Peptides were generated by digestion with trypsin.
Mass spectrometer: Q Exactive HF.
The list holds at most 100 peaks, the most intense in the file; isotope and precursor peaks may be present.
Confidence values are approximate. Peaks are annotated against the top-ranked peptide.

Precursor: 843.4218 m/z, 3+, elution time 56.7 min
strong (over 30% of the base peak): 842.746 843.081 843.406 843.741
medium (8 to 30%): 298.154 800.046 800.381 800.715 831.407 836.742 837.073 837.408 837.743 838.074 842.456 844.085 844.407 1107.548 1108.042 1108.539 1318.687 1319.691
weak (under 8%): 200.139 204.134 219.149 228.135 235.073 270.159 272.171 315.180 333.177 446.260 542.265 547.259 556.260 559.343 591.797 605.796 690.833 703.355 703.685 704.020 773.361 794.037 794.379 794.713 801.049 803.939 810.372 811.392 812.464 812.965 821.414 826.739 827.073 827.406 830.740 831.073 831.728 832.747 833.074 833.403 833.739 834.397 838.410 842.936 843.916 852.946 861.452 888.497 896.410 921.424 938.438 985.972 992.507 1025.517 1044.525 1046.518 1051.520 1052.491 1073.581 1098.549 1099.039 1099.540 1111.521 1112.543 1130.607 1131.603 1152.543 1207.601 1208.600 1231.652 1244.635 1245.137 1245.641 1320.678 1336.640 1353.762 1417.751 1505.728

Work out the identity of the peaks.
y2 +GK at 204.134, y3 +E at 333.177, y4 +L at 446.260, y5 +L at 559.343, y8 +SLE at 888.497, y11 +GGA at 1073.581, y12 +G at 1130.607, y13 +T at 1231.652, y14 +S at 1318.687, y15 +V at 1417.751, y17++ +SH at 821.414, y20++ +DQV at 992.507, y22++ +TE at 1107.548, b2 +WK at 315.180, b9 at 1111.521, b9++ at 556.260, b10++ +V at 605.796, b21++ at 1098.549, b2-NH3 at 298.154, b9-H2O++ at 547.259, b12-H2O++ at 690.833, y22++ iso1 at 1108.042, y22++ iso2 at 1108.539, y12 iso1 at 1131.603, y14 iso1 at 1319.691

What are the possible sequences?
WKTEDQVSHVSTGGGASLELLEGK
Reliability: good, 90%

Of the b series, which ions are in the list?
b2, b9, b10 and b21.

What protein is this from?
Phosphoglycerate kinase (A0A7M7LML8), residues 434 to 457.

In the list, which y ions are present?
y2, y3, y4, y5, y8, y11, y12, y13, y14, y15, y17, y20 and y22.